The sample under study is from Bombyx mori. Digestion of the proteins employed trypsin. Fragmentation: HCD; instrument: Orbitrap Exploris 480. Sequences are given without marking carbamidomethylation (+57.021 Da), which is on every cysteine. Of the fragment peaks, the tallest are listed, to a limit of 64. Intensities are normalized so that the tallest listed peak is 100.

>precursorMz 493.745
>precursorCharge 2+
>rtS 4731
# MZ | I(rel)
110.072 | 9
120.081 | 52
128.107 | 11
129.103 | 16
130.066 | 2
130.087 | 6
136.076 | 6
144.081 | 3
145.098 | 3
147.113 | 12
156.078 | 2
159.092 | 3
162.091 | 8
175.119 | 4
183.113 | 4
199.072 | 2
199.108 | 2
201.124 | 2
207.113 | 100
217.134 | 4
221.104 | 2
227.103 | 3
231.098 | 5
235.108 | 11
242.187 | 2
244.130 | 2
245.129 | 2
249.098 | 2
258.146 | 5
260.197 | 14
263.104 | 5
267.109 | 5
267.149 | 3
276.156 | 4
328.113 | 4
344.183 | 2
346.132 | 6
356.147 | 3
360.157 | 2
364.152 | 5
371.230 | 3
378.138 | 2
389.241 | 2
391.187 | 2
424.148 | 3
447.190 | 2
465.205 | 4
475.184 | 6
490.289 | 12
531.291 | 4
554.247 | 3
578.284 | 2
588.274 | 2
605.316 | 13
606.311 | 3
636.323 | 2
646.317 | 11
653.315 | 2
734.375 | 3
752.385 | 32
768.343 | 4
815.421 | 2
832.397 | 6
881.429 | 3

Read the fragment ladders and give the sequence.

The neutral mass calculated from the precursor m/z 493.745 and charge 2+ is 985.475 Da.

y series, C-terminal residue first, counted from water plus a proton (19.018):
y1 147.113: +128.095 = K
y2 260.197: +113.084 = L/I
y3 389.241: +129.044 = E
y4 490.289: +101.048 = T
y5 605.316: +115.027 = D
y6 752.385: +147.069 = F
Last y ion to whole peptide (MH+): 234.10 = maybe A + Y, or F + S, or H + P; order not shown

So far the sequence reads [234.10 Da]FDTELK, with masses in place of the unread parts. Read L as L or I.

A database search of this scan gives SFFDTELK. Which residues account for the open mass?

234.10 = SF (calculated 234.100)
Calculated mass 985.476 Da; observed 985.475 Da.

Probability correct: 0.99
Fragment assignments: y1+ (147.113), y2+ (260.197), y3+ (389.241), y4+ (490.289), y5+ (605.316), y6+ (752.385), b2+ (235.108), y1-H2O+ (129.103), y1-NH3+ (130.087), y2-H2O+ (242.187), y3-H2O+ (371.230), y6-H2O+ (734.375), a2+ (207.113), int(TE) (231.098), int(FD) (263.104), int(TEL) (344.183), int(FDT) (364.152), imm(F) (120.081)
Probable co-eluting peptide: LPFDKIDVYDEK (3+, m/z 494.59): y2+ (276.156), y4+ (554.247), y5+ (653.315), y6+ (768.343), y7+ (881.429)